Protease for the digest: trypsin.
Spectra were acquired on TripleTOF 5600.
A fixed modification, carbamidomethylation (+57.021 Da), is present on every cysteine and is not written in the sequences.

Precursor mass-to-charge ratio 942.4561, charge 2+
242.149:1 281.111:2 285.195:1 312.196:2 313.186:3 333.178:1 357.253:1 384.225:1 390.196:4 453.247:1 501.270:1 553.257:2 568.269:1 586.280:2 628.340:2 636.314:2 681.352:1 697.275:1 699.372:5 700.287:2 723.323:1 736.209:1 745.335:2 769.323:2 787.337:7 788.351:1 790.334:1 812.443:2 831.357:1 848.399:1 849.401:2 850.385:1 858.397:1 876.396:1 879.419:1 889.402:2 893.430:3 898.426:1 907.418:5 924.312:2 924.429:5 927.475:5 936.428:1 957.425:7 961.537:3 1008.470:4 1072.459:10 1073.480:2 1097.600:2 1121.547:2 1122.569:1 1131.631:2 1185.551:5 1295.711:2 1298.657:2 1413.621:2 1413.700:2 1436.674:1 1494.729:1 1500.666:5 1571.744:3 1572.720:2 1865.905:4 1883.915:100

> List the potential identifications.
#1 LAGAASDLLDGLSM[+15.9949]YGGEK (prob. 99%)

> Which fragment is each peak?
- 1072.459: y10
- 787.337: y7
- 957.425: y9
- 1500.666: y14
- 1185.551: y11
- 699.372: b8
- 927.475: b10
- 390.196: y4
- 893.430: y9-CH4SO
- 313.186: b4
- 1571.744: y15
- 586.280: b7
- 700.287: y6
- 553.257: y5
- 812.443: b9
- 1097.600: b12
- 1121.547: y11-CH4SO
- 769.323: y7-H2O
- 242.149: b3
- 384.225: b5
- 568.269: b7-H2O
- 1494.729: b15
- 333.178: y3
- 850.385: y17++
- 453.247: b6-H2O
- 681.352: b8-H2O
- 723.323: y7-CH4SO

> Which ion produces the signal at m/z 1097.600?
The identity of the m/z 1097.600 peak is b12: the first 12 residues (LAGAASDLLDGL), charge 1+.

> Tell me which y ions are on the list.
y3, y4, y5, y6, y7, y9, y10, y11, y14, y15 and y17.

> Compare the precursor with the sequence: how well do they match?
Theoretical m/z 942.4564; mass error -0.3 ppm.

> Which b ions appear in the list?
b3, b4, b5, b7, b8, b9, b10, b12 and b15.